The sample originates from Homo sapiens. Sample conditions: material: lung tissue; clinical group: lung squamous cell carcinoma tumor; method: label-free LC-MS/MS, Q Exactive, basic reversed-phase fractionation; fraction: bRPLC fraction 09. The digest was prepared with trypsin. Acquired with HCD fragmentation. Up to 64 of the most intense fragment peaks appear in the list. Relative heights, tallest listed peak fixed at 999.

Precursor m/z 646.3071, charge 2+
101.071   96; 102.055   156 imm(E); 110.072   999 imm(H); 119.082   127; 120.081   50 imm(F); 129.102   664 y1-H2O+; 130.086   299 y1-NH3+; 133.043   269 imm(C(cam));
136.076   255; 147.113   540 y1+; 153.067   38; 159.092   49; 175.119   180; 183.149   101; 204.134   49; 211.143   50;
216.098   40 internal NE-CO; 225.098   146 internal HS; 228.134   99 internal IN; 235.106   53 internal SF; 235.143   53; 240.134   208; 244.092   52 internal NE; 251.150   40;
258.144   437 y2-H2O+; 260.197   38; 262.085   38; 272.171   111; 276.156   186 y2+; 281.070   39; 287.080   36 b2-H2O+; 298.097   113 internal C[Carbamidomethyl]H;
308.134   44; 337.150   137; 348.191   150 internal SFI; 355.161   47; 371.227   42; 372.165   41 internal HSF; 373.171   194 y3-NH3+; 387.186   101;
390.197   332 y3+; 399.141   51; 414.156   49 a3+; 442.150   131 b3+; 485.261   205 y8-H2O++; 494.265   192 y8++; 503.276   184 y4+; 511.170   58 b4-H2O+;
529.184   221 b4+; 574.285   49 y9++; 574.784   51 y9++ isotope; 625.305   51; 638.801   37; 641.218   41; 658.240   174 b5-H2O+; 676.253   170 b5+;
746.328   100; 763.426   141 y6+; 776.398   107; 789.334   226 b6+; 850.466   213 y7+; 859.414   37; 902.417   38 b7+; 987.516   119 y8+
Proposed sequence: [Carbamyl]-TC[Carbamidomethyl]HSFIINEK
Confidence: high
Formula: C55H86N16O18S; Error: -2.3 ppm; Backbone bonds with an ion: 9 of 9; Neutral mass: 1290.600 Da; Residues the ladder does not order: none